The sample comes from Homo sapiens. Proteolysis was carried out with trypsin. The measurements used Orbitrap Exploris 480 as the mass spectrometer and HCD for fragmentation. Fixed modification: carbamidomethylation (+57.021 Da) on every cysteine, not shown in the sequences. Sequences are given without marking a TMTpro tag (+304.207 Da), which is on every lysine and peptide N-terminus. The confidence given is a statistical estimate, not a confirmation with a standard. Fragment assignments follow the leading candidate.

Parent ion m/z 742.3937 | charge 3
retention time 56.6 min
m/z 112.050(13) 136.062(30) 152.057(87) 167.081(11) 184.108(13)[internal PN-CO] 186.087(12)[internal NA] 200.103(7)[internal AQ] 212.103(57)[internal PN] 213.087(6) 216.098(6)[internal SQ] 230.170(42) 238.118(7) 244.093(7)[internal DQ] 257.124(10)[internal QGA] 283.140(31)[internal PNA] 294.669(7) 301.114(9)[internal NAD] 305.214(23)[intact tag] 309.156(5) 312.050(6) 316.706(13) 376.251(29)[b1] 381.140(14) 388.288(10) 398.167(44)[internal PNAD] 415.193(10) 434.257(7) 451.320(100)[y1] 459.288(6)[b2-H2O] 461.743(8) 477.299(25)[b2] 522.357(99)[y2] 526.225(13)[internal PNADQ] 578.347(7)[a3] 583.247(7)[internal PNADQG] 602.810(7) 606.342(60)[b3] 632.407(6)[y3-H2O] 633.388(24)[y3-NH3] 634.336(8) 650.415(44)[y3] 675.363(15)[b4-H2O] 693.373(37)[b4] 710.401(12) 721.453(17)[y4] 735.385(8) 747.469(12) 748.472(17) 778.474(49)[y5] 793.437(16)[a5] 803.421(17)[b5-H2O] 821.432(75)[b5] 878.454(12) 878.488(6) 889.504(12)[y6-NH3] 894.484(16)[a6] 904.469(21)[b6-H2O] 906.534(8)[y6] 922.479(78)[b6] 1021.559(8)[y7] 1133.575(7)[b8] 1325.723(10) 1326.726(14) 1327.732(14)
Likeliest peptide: ATESQTPNADQGAQAK
How sure: 99%
Lower-ranked matches: none
Mods: only the fixed ones
Elemental formula: C80[13C]14H155N23[15N]4O34
Monoisotopic mass: 2224.1581 Da
Bonds covered: 14 of 15
Taxon: Homo sapiens
Measured neutral mass: 2224.159 Da
Order not fixed by the main ion series: P7-N8